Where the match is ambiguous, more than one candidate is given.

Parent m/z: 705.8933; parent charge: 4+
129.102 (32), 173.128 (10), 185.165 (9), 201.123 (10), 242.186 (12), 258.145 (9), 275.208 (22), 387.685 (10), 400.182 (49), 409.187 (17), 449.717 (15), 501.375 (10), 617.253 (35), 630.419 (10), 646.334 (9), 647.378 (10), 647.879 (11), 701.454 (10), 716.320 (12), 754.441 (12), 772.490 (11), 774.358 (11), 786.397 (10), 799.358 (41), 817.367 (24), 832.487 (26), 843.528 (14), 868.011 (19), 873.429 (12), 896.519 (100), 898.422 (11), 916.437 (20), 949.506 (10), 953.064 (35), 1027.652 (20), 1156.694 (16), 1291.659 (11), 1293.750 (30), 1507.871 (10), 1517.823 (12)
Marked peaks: y2 at 275.208, y4 at 501.375, y5 at 630.419, y6 at 701.454, y7 at 772.490, y8 at 843.528, y10 at 1027.652, y11 at 1156.694, y12 at 1293.750, y12++ at 647.378, y14 at 1507.871, y14++ at 754.441, y16++ at 832.487, y17++ at 868.011, y18++ at 896.519, y19++ at 953.064, b5 at 617.253, b6 at 716.320, b7 at 817.367, b7++ at 409.187, b8 at 916.437, y1-H2O at 129.102, b7-H2O at 799.358, b7-H2O++ at 400.182, b8-H2O at 898.422, b8-H2O++ at 449.717, internal VT-CO at 173.128, internal VT at 201.123, internal LK at 242.186, internal GVT at 258.145, y12++ M+1 at 647.879
Ranked matches:
- [Carbamyl]-SKDDQVTVIGAGVTLHEALAAAELLKK | 99%
Theoretical neutral mass: 2819.5393 Da; Error: +1.7 ppm; Cleavages seen: 17 of 26; Protein's organism: Homo sapiens; Neutral mass: 2819.544 Da

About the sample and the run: Organism(s): Homo sapiens. Sample details: clinical group: histologically normal; time: fetal; material: testis; extract: basic reversed-phase peptide fractionation; method: basic reversed-phase fractionation, LTQ Orbitrap Elite; fraction: 01. Proteins were subjected to digestion with trypsin. Precursors were fragmented using HCD.